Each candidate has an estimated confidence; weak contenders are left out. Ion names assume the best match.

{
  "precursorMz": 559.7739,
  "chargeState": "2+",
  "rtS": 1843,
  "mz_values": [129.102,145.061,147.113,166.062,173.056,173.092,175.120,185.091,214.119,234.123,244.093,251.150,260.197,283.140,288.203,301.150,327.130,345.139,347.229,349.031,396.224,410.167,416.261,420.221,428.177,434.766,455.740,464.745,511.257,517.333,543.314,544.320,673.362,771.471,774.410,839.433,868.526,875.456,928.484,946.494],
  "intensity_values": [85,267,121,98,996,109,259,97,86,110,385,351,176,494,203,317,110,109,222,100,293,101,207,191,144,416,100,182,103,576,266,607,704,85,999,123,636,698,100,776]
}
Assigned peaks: [(774.410, "y6"), (173.056, "b1"), (946.494, "y8"), (673.362, "y5"), (875.456, "y7"), (544.320, "y4"), (244.093, "b2"), (145.061, "a1"), (175.120, "y1"), (416.261, "y3"), (288.203, "y2"), (464.745, "y8-H2O 2+"), (428.177, "b4-H2O"), (327.130, "b3-H2O"), (345.139, "b3"), (173.092, "AT internal"), (928.484, "y8-H2O")]
Possible peptides: {"[Carbamyl]-EATTEQQLR": "90%"}
Modified residues: carbamylation on the N-terminus | Monoisotopic mass: 1117.5364 Da | Error: -2.8 ppm | Explained intensity: 57% | Bond coverage: 8 of 8 | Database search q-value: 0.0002 | Organism: Mus musculus | Observed mass: 1117.533 Da

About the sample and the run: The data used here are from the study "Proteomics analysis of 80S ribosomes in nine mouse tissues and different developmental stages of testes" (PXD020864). Sample from Mus musculus. Conditions of this sample: material: liver; time: adult; extract: 80S ribosome (monosome) proteins. Proteins were proteolysed with trypsin. MS2 spectra: HCD, acquired on Orbitrap Fusion Lumos.